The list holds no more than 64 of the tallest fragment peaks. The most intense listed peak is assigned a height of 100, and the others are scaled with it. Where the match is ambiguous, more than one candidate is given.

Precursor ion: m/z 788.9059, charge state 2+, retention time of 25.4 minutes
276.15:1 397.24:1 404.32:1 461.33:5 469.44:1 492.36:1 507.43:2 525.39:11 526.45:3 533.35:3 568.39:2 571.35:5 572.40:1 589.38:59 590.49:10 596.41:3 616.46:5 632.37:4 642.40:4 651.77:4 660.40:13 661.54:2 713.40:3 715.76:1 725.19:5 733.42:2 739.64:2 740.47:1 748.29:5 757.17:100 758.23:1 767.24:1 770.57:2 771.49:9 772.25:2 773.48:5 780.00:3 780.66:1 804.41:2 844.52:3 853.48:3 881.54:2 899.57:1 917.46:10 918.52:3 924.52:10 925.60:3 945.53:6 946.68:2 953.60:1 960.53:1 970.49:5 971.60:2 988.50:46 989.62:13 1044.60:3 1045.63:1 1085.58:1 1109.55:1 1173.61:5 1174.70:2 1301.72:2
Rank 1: M(ox)QKEVTALAPPTM(ox)K (99%)
Molecular formula: C67H117N17O22S2; Calculated mass: 1575.8001 Da; Error: -1.8 ppm; Explained intensity: 50%; Bond coverage: 8 of 13; Neutral mass: 1575.797 Da; Order taken from the database: M1-K3, P11-K14
Labelled peaks:
589.38 → y5
988.50 → b9
989.62 → b9 iso1
660.40 → y6
917.46 → b8
590.49 → y5 iso1
945.53 → y9
1173.61 → y11
571.35 → y5-H2O
773.48 → y7
970.49 → b9-H2O
632.37 → b5
1044.60 → y10
780.00 → parent-H2O 2+
844.52 → y8
918.52 → b8 iso1
533.35 → b4
946.68 → y9 iso1
661.54 → y6 iso1
804.41 → b7
1174.70 → y11 iso1
572.40 → y5-H2O iso1
1085.58 → b10
1045.63 → y10 iso1

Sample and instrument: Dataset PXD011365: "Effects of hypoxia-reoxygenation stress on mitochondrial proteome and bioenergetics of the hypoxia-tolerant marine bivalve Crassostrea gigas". The sample under study is from Magallana gigas. Sample details: material: gill mitochondria. Peptides were generated by digestion with trypsin. The peptide ions were fragmented by CID. Fragment m/z values are accurate only to about 0.5.